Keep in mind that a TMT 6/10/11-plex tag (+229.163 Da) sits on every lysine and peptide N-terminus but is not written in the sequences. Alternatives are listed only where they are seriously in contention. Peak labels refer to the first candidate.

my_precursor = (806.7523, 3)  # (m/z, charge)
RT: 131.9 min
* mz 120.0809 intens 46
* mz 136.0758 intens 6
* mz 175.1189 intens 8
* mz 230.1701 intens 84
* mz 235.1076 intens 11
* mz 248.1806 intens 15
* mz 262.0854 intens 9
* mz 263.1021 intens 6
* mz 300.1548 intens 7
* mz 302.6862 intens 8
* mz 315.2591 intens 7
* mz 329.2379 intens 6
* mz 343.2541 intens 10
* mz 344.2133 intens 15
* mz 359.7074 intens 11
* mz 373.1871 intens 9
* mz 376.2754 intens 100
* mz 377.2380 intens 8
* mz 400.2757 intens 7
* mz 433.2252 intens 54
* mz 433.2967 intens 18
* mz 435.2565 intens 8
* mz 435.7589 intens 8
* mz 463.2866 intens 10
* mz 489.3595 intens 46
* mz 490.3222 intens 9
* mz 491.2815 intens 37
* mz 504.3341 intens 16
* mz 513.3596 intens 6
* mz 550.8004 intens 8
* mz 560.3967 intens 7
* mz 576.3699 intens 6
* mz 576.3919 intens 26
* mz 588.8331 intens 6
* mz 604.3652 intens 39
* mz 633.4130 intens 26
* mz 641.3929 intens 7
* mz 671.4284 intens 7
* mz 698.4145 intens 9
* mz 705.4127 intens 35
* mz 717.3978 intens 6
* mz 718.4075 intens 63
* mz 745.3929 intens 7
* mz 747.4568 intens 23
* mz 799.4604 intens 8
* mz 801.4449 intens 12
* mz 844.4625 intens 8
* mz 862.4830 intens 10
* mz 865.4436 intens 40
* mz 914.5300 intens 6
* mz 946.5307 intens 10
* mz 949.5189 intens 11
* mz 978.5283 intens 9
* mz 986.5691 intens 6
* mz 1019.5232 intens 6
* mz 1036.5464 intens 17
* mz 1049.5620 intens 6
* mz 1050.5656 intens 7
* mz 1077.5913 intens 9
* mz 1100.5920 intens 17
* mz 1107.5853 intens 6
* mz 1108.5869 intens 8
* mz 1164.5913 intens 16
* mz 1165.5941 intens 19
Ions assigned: 376.2754 = y1 +K, 489.3595 = y2 +L, 576.3919 = y3 +S, 633.4130 = y4 +G, 747.4568 = y5 +N, 862.4830 = y6 +D, 949.5189 = y7 +S, 1036.5464 = y8 +S, 1107.5853 = y9 +A, 344.2133 = b1 +N, 491.2815 = b2 +F, 604.3652 = b3 +I, 718.4075 = b4 +N, 865.4436 = b5 +M[Oxidation], 978.5283 = b6 +L, 1049.5620 = b7 +A, 1164.5913 = b8 +D, 1019.5232 = y8-NH3, 801.4449 = b5-CH4SO, 914.5300 = b6-CH4SO, 1100.5920 = b8-CH4SO, 463.2866 = a2, 576.3699 = a3, 235.1076 = DF-CO internal, 262.0854 = NM[Oxidation] internal, 263.1021 = DF internal, 300.1548 = LAD internal, 120.0809 = imm(F), 230.1701 = tag ion, 1050.5656 = b7 M+1, 1108.5869 = y9 M+1, 1165.5941 = b8 M+1
Best candidate: NFINM[Oxidation]LADFASSDNGSLK
Assignment confidence: firm
Close rivals: none
Mods: oxidation on M5
Formula: C100[13C]8H170N24[15N]2O34S
Calculated mass: 2417.2303 Da
Error: +2.0 ppm
Explained intensity: 68%
Bonds covered: 17 of 17
Measured neutral mass: 2417.235 Da

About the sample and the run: The sample was prepared from Drosophila melanogaster. Sample conditions: run type: fraction series; strain: w1118; material: thorax (skeletal muscle), male; mixed conditions: age 1 week and 8 weeks; fraction: 15. The digesting enzyme was trypsin. Fragmentation by HCD; spectra measured on Orbitrap Fusion.